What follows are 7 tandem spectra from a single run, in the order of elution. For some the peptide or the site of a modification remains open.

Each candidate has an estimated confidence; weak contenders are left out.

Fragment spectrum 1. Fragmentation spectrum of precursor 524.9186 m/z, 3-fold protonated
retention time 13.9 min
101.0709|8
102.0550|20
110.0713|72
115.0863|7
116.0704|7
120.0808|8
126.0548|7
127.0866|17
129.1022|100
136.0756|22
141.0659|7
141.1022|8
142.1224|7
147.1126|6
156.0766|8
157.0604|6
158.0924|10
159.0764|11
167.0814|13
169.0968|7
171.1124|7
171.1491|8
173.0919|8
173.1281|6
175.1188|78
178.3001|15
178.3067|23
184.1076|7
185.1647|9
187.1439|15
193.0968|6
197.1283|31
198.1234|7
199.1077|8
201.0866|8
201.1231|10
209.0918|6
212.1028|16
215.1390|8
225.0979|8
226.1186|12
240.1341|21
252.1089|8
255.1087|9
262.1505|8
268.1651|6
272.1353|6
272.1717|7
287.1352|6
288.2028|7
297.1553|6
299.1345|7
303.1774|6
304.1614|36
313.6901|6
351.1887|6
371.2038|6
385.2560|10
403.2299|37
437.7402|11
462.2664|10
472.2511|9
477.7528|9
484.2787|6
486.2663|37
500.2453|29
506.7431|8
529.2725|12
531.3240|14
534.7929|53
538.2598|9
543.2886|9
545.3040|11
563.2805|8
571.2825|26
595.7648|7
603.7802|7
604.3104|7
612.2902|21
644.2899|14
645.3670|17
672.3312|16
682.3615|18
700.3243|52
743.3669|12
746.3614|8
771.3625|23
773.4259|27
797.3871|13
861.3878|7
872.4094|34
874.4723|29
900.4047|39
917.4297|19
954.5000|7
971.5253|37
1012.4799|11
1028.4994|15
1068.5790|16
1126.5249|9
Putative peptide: ITAPNSQDHM[Oxidation]TVSR, high
Precursor mass error: -1.4 ppm
Source protein: Microtubule-actin cross-linking factor 1 (O3P69_011965, A0AAW0SK90)
Measured neutral mass: 1571.734 Da
What each peak is:
m/z 175.1188: y1
m/z 110.0713: imm. H
m/z 197.1283: b2-H2O
m/z 612.2902: y11-CH4SO 2+
m/z 682.3615: y6-CH4SO
m/z 187.1439: a2
m/z 644.2899: y11 2+
m/z 797.3871: y7-CH4SO
m/z 545.3040: y5-CH4SO
m/z 1012.4799: y9-CH4SO
m/z 158.0924: y1-NH3
m/z 462.2664: y4
m/z 1126.5249: y10-CH4SO
m/z 215.1390: b2
m/z 262.1505: y2
m/z 101.0709: imm. Q
m/z 746.3614: y6
m/z 861.3878: y7
m/z 595.7648: y10 2+
m/z 268.1651: b3-H2O

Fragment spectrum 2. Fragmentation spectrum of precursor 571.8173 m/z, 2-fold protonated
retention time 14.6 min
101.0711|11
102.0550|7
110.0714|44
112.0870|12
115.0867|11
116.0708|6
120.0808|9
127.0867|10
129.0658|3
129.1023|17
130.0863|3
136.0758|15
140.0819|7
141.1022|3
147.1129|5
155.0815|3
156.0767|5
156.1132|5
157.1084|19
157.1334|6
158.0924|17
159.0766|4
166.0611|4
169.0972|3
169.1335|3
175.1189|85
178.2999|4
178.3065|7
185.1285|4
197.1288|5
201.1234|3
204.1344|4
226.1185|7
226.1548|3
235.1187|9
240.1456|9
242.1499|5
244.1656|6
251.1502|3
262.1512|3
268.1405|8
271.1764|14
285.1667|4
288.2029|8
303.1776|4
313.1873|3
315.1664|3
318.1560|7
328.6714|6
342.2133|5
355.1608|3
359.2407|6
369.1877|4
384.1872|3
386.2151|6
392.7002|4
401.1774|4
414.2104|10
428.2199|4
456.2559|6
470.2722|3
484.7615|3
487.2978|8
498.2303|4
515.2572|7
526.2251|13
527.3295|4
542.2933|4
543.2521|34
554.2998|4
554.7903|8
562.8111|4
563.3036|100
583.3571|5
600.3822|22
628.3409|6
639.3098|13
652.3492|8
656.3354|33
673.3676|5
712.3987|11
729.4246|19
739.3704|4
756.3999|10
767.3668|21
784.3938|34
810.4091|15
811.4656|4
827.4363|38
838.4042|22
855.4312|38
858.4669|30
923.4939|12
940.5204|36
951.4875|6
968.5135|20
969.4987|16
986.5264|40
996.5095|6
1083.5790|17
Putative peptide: RQEELQALR, very high
Precursor mass error: -0.3 ppm
Source protein: Chitin-binding type-2 domain-containing protein (O3P69_000219, A0AAW0UWD4)
Measured neutral mass: 1141.620 Da
What each peak is:
m/z 563.3036: prec-NH3 2+
m/z 175.1189: y1
m/z 986.5264: y8
m/z 827.4363: a7
m/z 855.4312: b7
m/z 940.5204: a8
m/z 784.3938: b6
m/z 543.2521: b4
m/z 656.3354: b5
m/z 858.4669: y7
m/z 838.4042: b7-NH3
m/z 600.3822: y5
m/z 767.3668: b6-NH3
m/z 968.5135: b8
m/z 729.4246: y6
m/z 157.1084: y1-H2O
m/z 158.0924: y1-NH3
m/z 969.4987: y8-NH3
m/z 271.1764: y2-NH3
m/z 526.2251: b4-NH3
m/z 639.3098: b5-NH3
m/z 112.0870: imm. R-NH3
m/z 101.0711: imm. Q
m/z 712.3987: y6-NH3
m/z 414.2104: b3
m/z 756.3999: a6
m/z 487.2978: y4
m/z 268.1405: b2-NH3
m/z 288.2029: y2
m/z 515.2572: a4
m/z 102.0550: imm. E
m/z 359.2407: y3
m/z 628.3409: a5
m/z 328.6714: b5 2+
m/z 951.4875: b8-NH3
m/z 157.1334: int AL-CO
m/z 386.2151: a3
m/z 242.1499: int LQ
m/z 342.2133: y3-NH3
m/z 583.3571: y5-NH3
m/z 185.1285: int AL
m/z 428.2199: b7 2+
m/z 285.1667: b2
m/z 562.8111: prec-H2O 2+
m/z 392.7002: b6 2+
m/z 384.1872: b6-NH3 2+
m/z 470.2722: y4-NH3
m/z 313.1873: int LQA
m/z 484.7615: b8 2+

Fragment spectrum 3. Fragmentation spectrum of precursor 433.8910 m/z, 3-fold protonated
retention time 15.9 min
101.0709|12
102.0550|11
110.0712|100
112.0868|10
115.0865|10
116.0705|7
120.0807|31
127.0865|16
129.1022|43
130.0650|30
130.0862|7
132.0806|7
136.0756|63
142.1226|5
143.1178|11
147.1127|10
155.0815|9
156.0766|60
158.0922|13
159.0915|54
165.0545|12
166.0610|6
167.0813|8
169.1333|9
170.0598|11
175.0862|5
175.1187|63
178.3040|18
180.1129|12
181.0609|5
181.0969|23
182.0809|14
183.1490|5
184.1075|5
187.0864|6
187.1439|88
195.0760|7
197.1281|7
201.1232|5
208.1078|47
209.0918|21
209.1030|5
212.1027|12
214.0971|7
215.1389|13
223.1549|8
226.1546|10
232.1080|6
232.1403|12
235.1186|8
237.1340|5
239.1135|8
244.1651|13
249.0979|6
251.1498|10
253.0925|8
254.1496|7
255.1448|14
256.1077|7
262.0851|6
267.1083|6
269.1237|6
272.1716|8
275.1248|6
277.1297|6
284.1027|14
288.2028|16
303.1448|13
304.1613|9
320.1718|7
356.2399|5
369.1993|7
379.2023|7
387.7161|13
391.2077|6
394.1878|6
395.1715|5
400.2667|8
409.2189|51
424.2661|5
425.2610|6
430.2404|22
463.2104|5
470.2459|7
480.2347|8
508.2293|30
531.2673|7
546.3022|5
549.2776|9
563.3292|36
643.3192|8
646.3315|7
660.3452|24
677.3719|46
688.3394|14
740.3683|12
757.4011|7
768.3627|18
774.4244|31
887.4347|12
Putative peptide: QPWNPNYRPK, very high
Precursor mass error: -0.6 ppm
Source protein: Uncharacterized protein (O3P69_006335, A0AAW0U1Y2)
Measured neutral mass: 1298.651 Da
What each peak is:
m/z 136.0756: imm. Y
m/z 159.0915: imm. W
m/z 208.1078: b2-H2O
m/z 677.3719: y5
m/z 129.1022: y1-H2O
m/z 563.3292: y4
m/z 774.4244: y6
m/z 508.2293: b4-H2O
m/z 660.3452: y5-NH3
m/z 209.0918: b2-NH3
m/z 387.7161: y6 2+
m/z 244.1651: y2
m/z 101.0709: a1
m/z 226.1546: y2-H2O
m/z 112.0868: imm. R-NH3
m/z 147.1127: y1
m/z 400.2667: y3
m/z 757.4011: y6-NH3
m/z 531.2673: int PNYR
m/z 130.0862: y1-NH3
m/z 379.2023: y6-NH3 2+
m/z 394.1878: b3-H2O
m/z 391.2077: y9 3+
m/z 546.3022: y4-NH3
m/z 395.1715: b3-NH3

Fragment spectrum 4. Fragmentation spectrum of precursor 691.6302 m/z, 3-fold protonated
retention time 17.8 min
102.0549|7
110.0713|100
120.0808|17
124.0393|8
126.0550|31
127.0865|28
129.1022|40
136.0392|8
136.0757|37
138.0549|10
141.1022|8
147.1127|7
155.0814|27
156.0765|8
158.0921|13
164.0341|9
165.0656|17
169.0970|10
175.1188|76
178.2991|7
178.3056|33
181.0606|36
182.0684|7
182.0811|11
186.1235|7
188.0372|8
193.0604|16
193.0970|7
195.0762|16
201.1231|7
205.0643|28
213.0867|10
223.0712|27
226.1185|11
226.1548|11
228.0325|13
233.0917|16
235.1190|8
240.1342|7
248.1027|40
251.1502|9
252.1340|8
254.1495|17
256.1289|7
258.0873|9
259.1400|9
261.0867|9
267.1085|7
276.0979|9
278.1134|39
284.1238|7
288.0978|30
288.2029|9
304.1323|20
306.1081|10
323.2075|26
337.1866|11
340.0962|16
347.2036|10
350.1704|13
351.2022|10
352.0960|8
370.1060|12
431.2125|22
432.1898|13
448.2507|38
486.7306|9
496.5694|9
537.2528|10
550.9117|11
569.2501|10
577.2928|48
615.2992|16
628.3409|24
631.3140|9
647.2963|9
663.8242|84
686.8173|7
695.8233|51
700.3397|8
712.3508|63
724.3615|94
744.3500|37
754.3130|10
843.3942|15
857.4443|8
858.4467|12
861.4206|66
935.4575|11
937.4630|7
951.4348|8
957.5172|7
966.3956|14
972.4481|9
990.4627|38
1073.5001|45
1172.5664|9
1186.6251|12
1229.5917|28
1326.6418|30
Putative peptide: no confident match
Measured neutral mass: 2071.869 Da

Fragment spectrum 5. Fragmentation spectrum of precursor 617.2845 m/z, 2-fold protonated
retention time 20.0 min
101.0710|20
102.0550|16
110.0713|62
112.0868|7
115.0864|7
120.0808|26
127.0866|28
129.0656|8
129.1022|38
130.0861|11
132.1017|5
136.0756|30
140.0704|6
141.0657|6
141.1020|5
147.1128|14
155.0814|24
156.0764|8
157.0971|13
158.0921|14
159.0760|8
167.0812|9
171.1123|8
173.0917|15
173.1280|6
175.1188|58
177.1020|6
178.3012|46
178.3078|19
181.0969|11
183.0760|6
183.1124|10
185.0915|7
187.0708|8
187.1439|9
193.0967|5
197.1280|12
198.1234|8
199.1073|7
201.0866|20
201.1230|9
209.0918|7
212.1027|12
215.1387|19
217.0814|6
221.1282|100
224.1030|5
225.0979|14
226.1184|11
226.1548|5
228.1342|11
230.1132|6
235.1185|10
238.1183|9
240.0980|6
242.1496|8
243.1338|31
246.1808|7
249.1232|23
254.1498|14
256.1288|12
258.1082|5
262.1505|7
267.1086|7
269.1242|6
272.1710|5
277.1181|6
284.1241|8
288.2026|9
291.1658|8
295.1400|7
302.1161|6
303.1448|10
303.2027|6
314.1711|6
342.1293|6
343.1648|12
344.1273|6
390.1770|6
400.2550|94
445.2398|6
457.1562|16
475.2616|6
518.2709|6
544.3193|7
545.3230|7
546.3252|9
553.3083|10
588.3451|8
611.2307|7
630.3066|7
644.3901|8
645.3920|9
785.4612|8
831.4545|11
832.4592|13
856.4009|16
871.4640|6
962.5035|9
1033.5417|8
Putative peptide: TFEPEDDPGVK, high
Precursor mass error: -1.3 ppm
Source protein: Transaldolase (O3P69_008773, A0AAW0SMW0)
Measured neutral mass: 1232.554 Da
What each peak is:
m/z 221.1282: a2
m/z 400.2550: y4
m/z 129.1022: y1-H2O
m/z 120.0808: imm. F
m/z 249.1232: b2
m/z 457.1562: int PEDD
m/z 102.0550: imm. E
m/z 856.4009: y8
m/z 254.1498: int PGV
m/z 147.1128: y1
m/z 130.0861: y1-NH3
m/z 611.2307: int PEDDPG
m/z 246.1808: y2
m/z 630.3066: y6
m/z 342.1293: int PED
m/z 303.2027: y3

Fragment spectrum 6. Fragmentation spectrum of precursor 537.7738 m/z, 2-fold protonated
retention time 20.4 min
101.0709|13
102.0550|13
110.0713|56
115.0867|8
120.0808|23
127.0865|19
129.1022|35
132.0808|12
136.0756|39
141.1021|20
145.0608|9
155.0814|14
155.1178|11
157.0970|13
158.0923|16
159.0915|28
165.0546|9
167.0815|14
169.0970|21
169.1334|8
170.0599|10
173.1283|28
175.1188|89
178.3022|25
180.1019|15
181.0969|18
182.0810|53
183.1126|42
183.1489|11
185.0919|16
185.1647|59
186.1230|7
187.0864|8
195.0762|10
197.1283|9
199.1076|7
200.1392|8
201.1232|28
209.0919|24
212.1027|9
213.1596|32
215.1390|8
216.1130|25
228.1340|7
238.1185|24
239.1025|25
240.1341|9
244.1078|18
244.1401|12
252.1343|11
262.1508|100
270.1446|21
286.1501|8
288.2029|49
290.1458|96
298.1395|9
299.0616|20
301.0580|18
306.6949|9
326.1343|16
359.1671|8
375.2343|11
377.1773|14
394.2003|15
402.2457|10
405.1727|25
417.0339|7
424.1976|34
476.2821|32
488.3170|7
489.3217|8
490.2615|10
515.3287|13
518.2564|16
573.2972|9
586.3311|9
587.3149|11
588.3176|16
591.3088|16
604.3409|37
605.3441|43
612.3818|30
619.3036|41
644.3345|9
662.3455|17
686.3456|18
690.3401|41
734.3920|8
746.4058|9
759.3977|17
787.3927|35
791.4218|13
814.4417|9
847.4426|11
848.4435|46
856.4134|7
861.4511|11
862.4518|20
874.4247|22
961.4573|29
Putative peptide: unknown
Measured neutral mass: 1073.533 Da

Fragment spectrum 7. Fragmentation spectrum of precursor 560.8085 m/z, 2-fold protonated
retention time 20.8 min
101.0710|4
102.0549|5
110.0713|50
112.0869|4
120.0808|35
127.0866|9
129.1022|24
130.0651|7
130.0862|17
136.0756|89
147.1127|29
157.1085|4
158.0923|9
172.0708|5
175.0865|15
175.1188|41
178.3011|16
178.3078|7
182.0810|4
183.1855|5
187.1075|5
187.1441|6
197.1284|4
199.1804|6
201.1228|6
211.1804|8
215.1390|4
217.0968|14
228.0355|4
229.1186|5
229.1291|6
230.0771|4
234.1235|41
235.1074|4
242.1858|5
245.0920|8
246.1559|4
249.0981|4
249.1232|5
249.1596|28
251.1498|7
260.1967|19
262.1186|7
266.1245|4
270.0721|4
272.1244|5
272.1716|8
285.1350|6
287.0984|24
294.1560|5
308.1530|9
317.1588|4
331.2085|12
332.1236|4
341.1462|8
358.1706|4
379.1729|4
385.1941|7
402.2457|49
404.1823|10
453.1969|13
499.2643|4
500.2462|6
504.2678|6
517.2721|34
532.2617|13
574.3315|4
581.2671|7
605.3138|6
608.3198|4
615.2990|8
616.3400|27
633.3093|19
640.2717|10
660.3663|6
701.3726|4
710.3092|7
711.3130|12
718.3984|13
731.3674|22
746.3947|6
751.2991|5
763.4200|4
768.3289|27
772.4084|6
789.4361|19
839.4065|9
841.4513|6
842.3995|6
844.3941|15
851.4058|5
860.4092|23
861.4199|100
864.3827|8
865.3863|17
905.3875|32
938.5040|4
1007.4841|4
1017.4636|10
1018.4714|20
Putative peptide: RGGNFTIDIK, very high
Precursor mass error: -1.1 ppm
Measured neutral mass: 1119.602 Da
What each peak is:
m/z 861.4199: b8
m/z 120.0808: imm. F
m/z 147.1127: y1
m/z 129.1022: y1-H2O
m/z 260.1967: y2
m/z 633.3093: b6
m/z 130.0862: y1-NH3
m/z 844.3941: b8-NH3
m/z 718.3984: a7
m/z 532.2617: b5
m/z 308.1530: b6-H2O 2+
m/z 615.2990: b6-H2O
m/z 385.1941: b4
m/z 746.3947: b7
m/z 605.3138: a6
m/z 504.2678: a5
m/z 242.1858: y2-H2O
m/z 317.1588: b6 2+
m/z 112.0869: imm. R-NH3

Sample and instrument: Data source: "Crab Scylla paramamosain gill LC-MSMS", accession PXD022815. Derived from Scylla paramamosain. Gill proteins extracted with 8 M urea and sonication, cleaned up, separated by SDS-PAGE in five fractions, in-gel trypsin digestion, fractions pooled; C18 nanoLC with 194 min gradient on Orbitrap Fusion Lumos, DDA HCD; MaxQuant LFQ. Digested with trypsin. Fragmentation was carried out by HCD, with Orbitrap Fusion Lumos as the instrument.